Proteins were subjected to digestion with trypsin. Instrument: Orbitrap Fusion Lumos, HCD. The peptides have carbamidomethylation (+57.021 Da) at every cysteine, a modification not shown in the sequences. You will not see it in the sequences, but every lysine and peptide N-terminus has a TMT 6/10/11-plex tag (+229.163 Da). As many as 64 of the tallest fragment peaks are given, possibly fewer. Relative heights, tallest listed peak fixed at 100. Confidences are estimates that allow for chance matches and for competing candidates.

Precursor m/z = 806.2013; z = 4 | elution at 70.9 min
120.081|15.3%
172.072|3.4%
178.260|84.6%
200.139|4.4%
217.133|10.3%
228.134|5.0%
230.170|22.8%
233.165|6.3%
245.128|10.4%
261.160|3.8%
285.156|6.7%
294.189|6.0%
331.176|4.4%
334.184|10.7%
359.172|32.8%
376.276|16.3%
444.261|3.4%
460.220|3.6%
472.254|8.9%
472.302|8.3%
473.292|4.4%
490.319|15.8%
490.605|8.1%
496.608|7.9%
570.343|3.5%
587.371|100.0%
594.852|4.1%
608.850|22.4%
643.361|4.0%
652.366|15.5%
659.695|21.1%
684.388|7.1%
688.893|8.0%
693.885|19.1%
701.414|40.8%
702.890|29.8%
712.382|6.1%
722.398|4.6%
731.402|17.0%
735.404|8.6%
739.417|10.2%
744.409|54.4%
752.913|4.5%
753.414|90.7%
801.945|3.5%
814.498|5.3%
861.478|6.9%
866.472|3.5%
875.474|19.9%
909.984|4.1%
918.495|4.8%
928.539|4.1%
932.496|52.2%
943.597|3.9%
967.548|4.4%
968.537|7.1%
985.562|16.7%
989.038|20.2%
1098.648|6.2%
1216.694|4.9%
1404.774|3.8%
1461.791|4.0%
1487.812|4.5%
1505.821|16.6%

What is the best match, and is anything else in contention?
QKVEGSESTTPFNLFIGNLNPNK
Confidence: secure

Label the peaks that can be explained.
y3 587.371; b10(2+) 753.414; b10-H2O(2+) 744.409; b13(2+) 932.496; y4 701.414; internal-PFN 359.172; b9(2+) 702.890; whole tag 230.170; b7(2+) 608.850; b14(2+) 989.038; b12(2+) 875.474; b9-H2O(2+) 693.885; y7 985.562; b10 1505.821; y1 376.276; y2 490.319; b8(2+) 652.366; immonium F 120.081; internal-PF 245.128; internal-PF-CO 217.133; internal-PFNL 472.254; b4(2+) 472.302; y7-NH3 968.537; y4-NH3 684.388; internal-IGN 285.156; internal-LF-CO 233.165; y8 1098.648; y3(2+) 294.189; y5 814.498; internal-NL 228.134; b7 1216.694; b10-H2O 1487.812; internal-NL-CO 200.139; y2-NH3 473.292; y6 928.539; b8-H2O(2+) 643.361; b4 943.597; b9 1404.774; internal-LF 261.160; internal-TPFN 460.220; b11(2+) 801.945; b12-H2O(2+) 866.472; y3-NH3 570.343; internal-GN 172.072